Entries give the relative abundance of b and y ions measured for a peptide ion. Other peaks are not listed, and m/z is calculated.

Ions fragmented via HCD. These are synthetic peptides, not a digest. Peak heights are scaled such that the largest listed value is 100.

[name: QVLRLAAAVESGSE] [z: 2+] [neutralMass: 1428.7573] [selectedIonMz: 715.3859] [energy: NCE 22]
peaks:
	[148.060, 22] [y1+]
	[228.134, 10] [b2+]
	[235.092, 41] [y2+]
	[292.114, 24] [y3+]
	[341.218, 2] [b3+]
	[376.742, 1] [b7++]
	[379.146, 62] [y4+]
	[412.261, 10] [b8++]
	[461.795, 20] [b9++]
	[497.319, 7] [b4+]
	[508.189, 88] [y5+]
	[526.317, 31] [b10++]
	[569.833, 20] [b11++]
	[598.343, 11] [b12++]
	[607.257, 35] [y6+]
	[610.404, 7] [b5+]
	[641.859, 42] [b13++]
	[678.294, 21] [y7+]
	[681.441, 29] [b6+]
	[749.331, 16] [y8+]
	[752.478, 31] [b7+]
	[820.368, 4] [y9+]
	[823.515, 42] [b8+]
	[922.583, 100] [b9+]
	[933.452, 2] [y10+]
	[1051.626, 56] [b10+]
	[1089.553, 3] [y11+]
	[1138.658, 18] [b11+]
	[1195.679, 15] [b12+]
	[1202.638, 8] [y12+]
	[1282.711, 4] [b13+]
//

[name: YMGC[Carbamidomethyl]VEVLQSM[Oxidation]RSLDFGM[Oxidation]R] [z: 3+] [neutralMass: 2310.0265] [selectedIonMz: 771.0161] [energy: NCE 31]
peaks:
	[175.119, 22] [y1+]
	[295.111, 52] [b2+]
	[352.133, 30] [b3+]
	[512.163, 6] [b4+]
	[526.244, 59] [y4+]
	[641.271, 6] [y5+]
	[680.311, 21] [y11++]
	[736.853, 16] [y12++]
	[786.387, 23] [y13++]
	[850.908, 53] [y14++]
	[900.443, 34] [y15++]
	[980.458, 8] [y16++]
	[1008.969, 100] [y17++]
	[1074.489, 23] [y18++]
//

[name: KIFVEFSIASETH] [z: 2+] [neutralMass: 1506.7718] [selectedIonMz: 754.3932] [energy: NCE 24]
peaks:
	[156.077, 100] [y1+]
	[242.186, 24] [b2+]
	[257.124, 33] [y2+]
	[386.167, 6] [y3+]
	[389.255, 13] [b3+]
	[473.199, 20] [y4+]
	[488.323, 22] [b4+]
	[544.236, 24] [y5+]
	[617.366, 17] [b5+]
	[657.320, 10] [y6+]
	[690.346, 5] [y12++]
	[744.352, 27] [y7+]
	[764.434, 18] [b6+]
	[891.421, 36] [y8+]
	[964.550, 10] [b8+]
	[1020.463, 43] [y9+]
	[1035.587, 11] [b9+]
	[1119.532, 25] [y10+]
	[1251.662, 13] [b11+]
	[1266.600, 50] [y11+]
	[1352.710, 16] [b12+]
	[1379.684, 12] [y12+]
//

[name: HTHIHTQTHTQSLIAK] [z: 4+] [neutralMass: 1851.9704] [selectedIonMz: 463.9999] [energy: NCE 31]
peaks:
	[147.113, 100] [y1+]
	[188.590, 5] [b3++]
	[218.150, 78] [y2+]
	[239.114, 81] [b2+]
	[313.662, 19] [b5++]
	[331.234, 24] [y3+]
	[365.181, 15] [b9+++]
	[376.173, 37] [b3+]
	[380.732, 5] [y7++]
	[398.864, 15] [b10+++]
	[428.215, 9] [b7++]
	[441.550, 30] [b11+++]
	[444.318, 9] [y4+]
	[470.560, 77] [b12+++]
	[478.738, 13] [b8++]
	[489.257, 41] [b4+]
	[508.255, 11] [b13+++]
	[531.350, 52] [y5+]
	[538.962, 6] [y14+++]
	[547.268, 15] [b9++]
	[572.644, 14] [y15+++]
	[597.792, 10] [b10++]
	[614.338, 29] [y11++]
	[626.316, 10] [b5+]
	[659.409, 18] [y6+]
	[661.821, 18] [b11++]
	[682.868, 18] [y12++]
	[705.337, 34] [b12++]
	[727.363, 8] [b6+]
	[760.456, 26] [y7+]
	[761.879, 13] [b13++]
	[818.421, 5] [b14++]
	[855.422, 5] [b7+]
	[956.470, 5] [b8+]
//

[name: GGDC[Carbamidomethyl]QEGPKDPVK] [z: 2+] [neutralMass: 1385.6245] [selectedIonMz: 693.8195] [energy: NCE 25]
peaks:
	[147.113, 20] [y1+]
	[246.181, 2] [y2+]
	[343.234, 100] [y3+]
	[390.108, 3] [b4+]
	[458.261, 9] [y4+]
	[518.166, 3] [b5+]
	[522.706, 1] [b10++]
	[571.233, 1] [b11++]
	[579.285, 30] [y10++]
	[586.356, 1] [y5+]
	[620.767, 4] [b12++]
	[636.798, 7] [y11++]
	[647.209, 9] [b6+]
	[683.409, 7] [y6+]
	[704.230, 3] [b7+]
	[740.430, 23] [y7+]
	[869.473, 10] [y8+]
	[929.378, 3] [b9+]
	[997.531, 4] [y9+]
	[1044.405, 88] [b10+]
	[1141.458, 1] [b11+]
	[1240.526, 21] [b12+]
//

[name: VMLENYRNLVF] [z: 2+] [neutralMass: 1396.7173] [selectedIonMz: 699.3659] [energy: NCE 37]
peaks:
	[166.086, 100] [y1+]
	[231.116, 68] [b2+]
	[265.155, 8] [y2+]
	[344.200, 15] [b3+]
	[463.248, 9] [y7++]
	[648.383, 8] [y5+]
	[811.446, 10] [y6+]
	[925.489, 38] [y7+]
	[1020.493, 51] [b8+]
	[1054.532, 44] [y8+]
	[1133.577, 20] [b9+]
	[1167.616, 71] [y9+]
	[1298.656, 11] [y10+]
//

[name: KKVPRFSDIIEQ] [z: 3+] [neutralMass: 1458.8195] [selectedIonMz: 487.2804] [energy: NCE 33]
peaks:
	[129.102, 29] [b2++]
	[147.076, 100] [y1+]
	[257.197, 7] [b2+]
	[276.119, 9] [y2+]
	[356.266, 6] [b3+]
	[389.203, 1] [y3+]
	[422.264, 1] [b7++]
	[479.777, 43] [b8++]
	[536.319, 68] [b9++]
	[592.861, 41] [b10++]
	[609.419, 1] [b5+]
	[657.382, 22] [b11++]
	[756.488, 1] [b6+]
	[958.547, 11] [b8+]
	[1071.631, 12] [b9+]
	[1184.715, 1] [b10+]
//

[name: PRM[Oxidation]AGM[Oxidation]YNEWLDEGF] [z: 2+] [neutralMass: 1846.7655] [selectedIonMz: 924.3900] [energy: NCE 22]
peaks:
	[166.086, 7] [y1+]
	[223.108, 9] [y2+]
	[254.161, 8] [b2+]
	[352.150, 10] [y3+]
	[401.197, 3] [b3+]
	[467.177, 20] [y4+]
	[472.234, 5] [b4+]
	[541.723, 7] [b9++]
	[580.261, 18] [y5+]
	[634.763, 29] [b10++]
	[676.291, 10] [b6+]
	[691.305, 36] [b11++]
	[748.818, 100] [b12++]
	[766.341, 18] [y6+]
	[813.340, 100] [b13++]
	[839.354, 6] [b7+]
	[841.851, 40] [b14++]
	[895.383, 5] [y7+]
	[953.397, 9] [b8+]
	[1082.439, 20] [b9+]
	[1268.519, 17] [b10+]
	[1381.603, 20] [b11+]
	[1496.630, 7] [b12+]
//

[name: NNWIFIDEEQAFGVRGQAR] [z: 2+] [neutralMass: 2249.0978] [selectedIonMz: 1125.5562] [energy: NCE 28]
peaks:
	[175.119, 10] [y1+]
	[229.093, 6] [b2+]
	[415.172, 20] [b3+]
	[431.236, 7] [y4+]
	[528.257, 11] [b4+]
	[545.299, 3] [y10++]
	[609.821, 9] [y11++]
	[674.342, 100] [y12++]
	[731.855, 2] [y13++]
	[788.397, 7] [y14++]
	[861.932, 4] [y15++]
	[1011.513, 3] [y17++]
	[1068.535, 2] [y18++]
	[1089.591, 7] [y10+]
	[1218.634, 2] [y11+]
	[1347.676, 9] [y12+]
//

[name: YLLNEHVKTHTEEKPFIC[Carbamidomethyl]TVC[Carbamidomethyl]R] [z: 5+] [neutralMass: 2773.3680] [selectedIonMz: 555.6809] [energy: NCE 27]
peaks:
	[175.119, 12] [y1+]
	[277.155, 100] [b2+]
	[335.150, 15] [y2+]
	[348.152, 17] [y5++]
	[434.218, 18] [y3+]
	[513.915, 14] [y12+++]
	[526.754, 19] [y8++]
	[535.266, 47] [y4+]
	[559.601, 19] [y13+++]
	[593.284, 53] [y14+++]
	[618.330, 25] [b10++]
	[635.982, 31] [y15+++]
	[669.005, 26] [y16+++]
	[695.296, 65] [y5+]
	[714.691, 39] [y17+++]
	[757.705, 28] [y18+++]
	[770.368, 30] [y12++]
	[770.383, 30] [b6+]
	[795.719, 52] [y19+++]
	[808.380, 17] [y6+]
//

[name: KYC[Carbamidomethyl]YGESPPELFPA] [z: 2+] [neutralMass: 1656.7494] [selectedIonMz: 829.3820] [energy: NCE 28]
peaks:
	[187.108, 100] [y2+]
	[292.166, 1] [b2+]
	[334.176, 13] [y3+]
	[452.196, 1] [b3+]
	[493.208, 2] [b8++]
	[541.734, 2] [b9++]
	[606.255, 6] [b10++]
	[615.260, 2] [b4+]
	[662.798, 6] [b11++]
	[736.332, 6] [b12++]
	[770.408, 5] [y7+]
	[784.858, 1] [b13++]
	[801.324, 5] [b6+]
	[888.356, 11] [b7+]
	[985.408, 2] [b8+]
	[1211.504, 8] [b10+]
	[1324.588, 10] [b11+]
	[1471.656, 10] [b12+]
//

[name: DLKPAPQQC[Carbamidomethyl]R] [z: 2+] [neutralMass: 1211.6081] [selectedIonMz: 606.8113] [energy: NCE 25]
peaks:
	[175.119, 1] [y1+]
	[229.118, 2] [b2+]
	[335.150, 1] [y2+]
	[344.663, 1] [y5++]
	[357.213, 6] [b3+]
	[428.708, 11] [y7++]
	[454.266, 1] [b4+]
	[463.208, 1] [y3+]
	[492.756, 25] [y8++]
	[525.303, 4] [b5+]
	[549.298, 23] [y9++]
	[591.267, 1] [y4+]
	[688.320, 8] [y5+]
	[750.414, 1] [b7+]
	[759.357, 3] [y6+]
	[856.409, 100] [y7+]
	[984.504, 1] [y8+]
	[1038.504, 1] [b9+]
//

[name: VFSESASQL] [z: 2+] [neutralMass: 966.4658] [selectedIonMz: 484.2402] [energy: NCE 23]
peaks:
	[132.102, 100] [y1+]
	[247.144, 24] [b2+]
	[260.160, 13] [y2+]
	[418.230, 9] [y4+]
	[621.288, 18] [b6+]
	[708.320, 10] [b7+]
	[721.336, 12] [y7+]
	[836.378, 50] [b8+]
//

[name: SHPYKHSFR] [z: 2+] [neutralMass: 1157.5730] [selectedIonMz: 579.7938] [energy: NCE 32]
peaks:
	[175.119, 8] [y1+]
	[225.098, 86] [b2+]
	[337.690, 1] [y5++]
	[409.219, 2] [y3+]
	[419.222, 2] [y6++]
	[467.748, 32] [y7++]
	[485.214, 2] [b4+]
	[536.278, 2] [y8++]
	[546.278, 10] [y4+]
	[674.373, 6] [y5+]
	[837.437, 5] [y6+]
	[934.489, 100] [y7+]
//